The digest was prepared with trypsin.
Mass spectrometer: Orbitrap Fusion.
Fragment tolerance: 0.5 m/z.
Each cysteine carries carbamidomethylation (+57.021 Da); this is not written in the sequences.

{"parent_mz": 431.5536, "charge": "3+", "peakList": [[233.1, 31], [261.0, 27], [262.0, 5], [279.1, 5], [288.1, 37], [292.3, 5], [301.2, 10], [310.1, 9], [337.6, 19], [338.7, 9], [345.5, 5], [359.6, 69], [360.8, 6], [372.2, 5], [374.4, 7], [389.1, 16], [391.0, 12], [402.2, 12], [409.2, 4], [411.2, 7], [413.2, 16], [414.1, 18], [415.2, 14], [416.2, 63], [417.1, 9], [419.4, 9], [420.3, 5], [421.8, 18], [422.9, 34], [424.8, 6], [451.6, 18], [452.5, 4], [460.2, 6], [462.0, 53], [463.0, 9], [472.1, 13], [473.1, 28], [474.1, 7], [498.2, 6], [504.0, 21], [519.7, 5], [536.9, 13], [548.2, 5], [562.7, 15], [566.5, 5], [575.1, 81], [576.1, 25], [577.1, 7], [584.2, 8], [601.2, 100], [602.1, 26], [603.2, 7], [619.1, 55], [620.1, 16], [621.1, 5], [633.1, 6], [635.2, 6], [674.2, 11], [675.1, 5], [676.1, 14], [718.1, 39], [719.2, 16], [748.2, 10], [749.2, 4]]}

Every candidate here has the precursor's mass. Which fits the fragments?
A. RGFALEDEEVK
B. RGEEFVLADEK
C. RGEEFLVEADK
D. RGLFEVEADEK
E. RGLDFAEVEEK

The answer is B. Ion types: b and y; matched: 9 for A, 14 for B, 9 for C, 7 for D and 2 for E.

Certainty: almost certain, 98%
Matched peaks:
* 288.1 = y5++
* 310.1 = b5++
* 337.6 = y6++
* 359.6 = b6++
* 391.0 = y3
* 411.2 = y7++
* 416.2 = b7++
* 451.6 = b8++
* 462.0 = y4
* 463.0 = y4 isotope
* 472.1 = b4
* 575.1 = y5
* 576.1 = y5 isotope
* 619.1 = b5
* 620.1 = b5 isotope
* 674.2 = y6
* 675.1 = y6 isotope
* 718.1 = b6
* 719.2 = b6 isotope